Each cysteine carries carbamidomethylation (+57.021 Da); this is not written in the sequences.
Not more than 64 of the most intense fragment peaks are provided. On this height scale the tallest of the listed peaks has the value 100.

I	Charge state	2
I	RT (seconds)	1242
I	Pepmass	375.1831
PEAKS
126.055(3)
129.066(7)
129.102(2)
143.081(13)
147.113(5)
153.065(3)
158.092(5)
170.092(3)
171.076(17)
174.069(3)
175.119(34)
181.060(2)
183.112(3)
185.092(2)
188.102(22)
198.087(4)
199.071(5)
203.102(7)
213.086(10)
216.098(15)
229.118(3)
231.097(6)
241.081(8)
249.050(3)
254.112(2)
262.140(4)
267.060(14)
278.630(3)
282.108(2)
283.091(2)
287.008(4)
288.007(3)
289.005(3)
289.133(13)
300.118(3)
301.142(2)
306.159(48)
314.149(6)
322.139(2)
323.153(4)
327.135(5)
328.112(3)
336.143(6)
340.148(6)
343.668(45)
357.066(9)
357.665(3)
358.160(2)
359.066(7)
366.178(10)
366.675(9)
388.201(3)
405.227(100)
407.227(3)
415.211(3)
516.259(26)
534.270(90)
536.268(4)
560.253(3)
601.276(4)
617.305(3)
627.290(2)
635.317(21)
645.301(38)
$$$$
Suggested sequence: NTEVMR - near certain
Mods: none | Elemental formula: C29H52N10O11S | Precursor mass error: -2.8 ppm | Source protein: Protein FAM118B (FAM118B, Q9BPY3) | Location: 228-233 | Protein's organism: Homo sapiens
Annotated peaks: 175.12 -> y(1); 306.16 -> y(2); 405.23 -> y(3); 534.27 -> y(4); 635.32 -> y(5); 216.10 -> b(2); 158.09 -> y(1)-NH3; 289.13 -> y(2)-NH3; 388.20 -> y(3)-NH3; 516.26 -> y(4)-H2O; 617.31 -> y(5)-H2O; 198.09 -> b(2)-H2O; 199.07 -> b(2)-NH3; 328.11 -> b(3)-NH3; 188.10 -> a(2); 366.18 -> parent-H2O^2; 366.68 -> parent-NH3^2; 203.10 -> internal TE-CO; 213.09 -> internal TE-H2O; 229.12 -> internal EV; 231.10 -> internal TE

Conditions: Origin (species): Homo sapiens. Cleavage enzyme: trypsin. Fragmentation by HCD.